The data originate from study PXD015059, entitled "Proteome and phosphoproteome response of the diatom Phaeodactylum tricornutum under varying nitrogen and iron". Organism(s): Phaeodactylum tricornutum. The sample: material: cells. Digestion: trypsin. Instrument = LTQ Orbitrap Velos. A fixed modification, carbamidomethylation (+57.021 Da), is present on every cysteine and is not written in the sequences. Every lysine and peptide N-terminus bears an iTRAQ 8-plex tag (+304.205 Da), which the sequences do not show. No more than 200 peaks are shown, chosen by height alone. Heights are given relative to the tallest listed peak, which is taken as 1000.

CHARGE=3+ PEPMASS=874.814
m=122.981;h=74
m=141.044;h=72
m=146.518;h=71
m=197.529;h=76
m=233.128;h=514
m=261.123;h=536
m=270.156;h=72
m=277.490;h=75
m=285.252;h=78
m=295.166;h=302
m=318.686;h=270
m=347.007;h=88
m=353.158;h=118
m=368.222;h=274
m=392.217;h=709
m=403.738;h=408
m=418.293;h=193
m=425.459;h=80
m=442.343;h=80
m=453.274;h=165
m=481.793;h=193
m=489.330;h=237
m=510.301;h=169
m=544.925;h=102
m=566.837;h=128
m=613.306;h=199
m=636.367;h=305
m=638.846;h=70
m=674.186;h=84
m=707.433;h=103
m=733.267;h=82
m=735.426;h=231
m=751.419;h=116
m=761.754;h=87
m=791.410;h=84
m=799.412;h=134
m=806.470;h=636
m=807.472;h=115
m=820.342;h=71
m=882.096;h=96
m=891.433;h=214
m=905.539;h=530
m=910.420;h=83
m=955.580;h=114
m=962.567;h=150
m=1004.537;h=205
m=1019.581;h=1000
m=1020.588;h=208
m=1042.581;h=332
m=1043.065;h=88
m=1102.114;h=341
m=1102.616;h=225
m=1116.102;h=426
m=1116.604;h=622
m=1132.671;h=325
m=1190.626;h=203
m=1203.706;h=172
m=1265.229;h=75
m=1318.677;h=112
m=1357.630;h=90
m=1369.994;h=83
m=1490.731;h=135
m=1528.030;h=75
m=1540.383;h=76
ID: LAM(ox)VAVGGIATQSVITGHGFPYI, probability 99%
Modifications: oxidation on M3 | Monoisotopic mass: 2621.4194 Da | Measured neutral mass: 2621.420 Da | Stretches of unproven order: S13-V14, T16-G19, Y22-I23
Ion assignments: 233.13 -> int(PY-CO), 261.12 -> int(PY), 295.17 -> y2, 353.16 -> int(TGHG), 392.22 -> y3, 418.29 -> b1, 489.33 -> b2, 636.37 -> b3, 735.43 -> b4, 806.47 -> b5, 807.47 -> b5 iso1, 891.43 -> y8, 905.54 -> b6, 955.58 -> b8-CH4SO, 962.57 -> b7, 1004.54 -> y9, 1019.58 -> b8, 1020.59 -> b8 iso1, 1042.58 -> b19^2, 1116.10 -> b20^2, 1116.60 -> b20^2 iso1, 1132.67 -> b9, 1190.63 -> y11, 1203.71 -> b10, 1318.68 -> y12, 1490.73 -> y14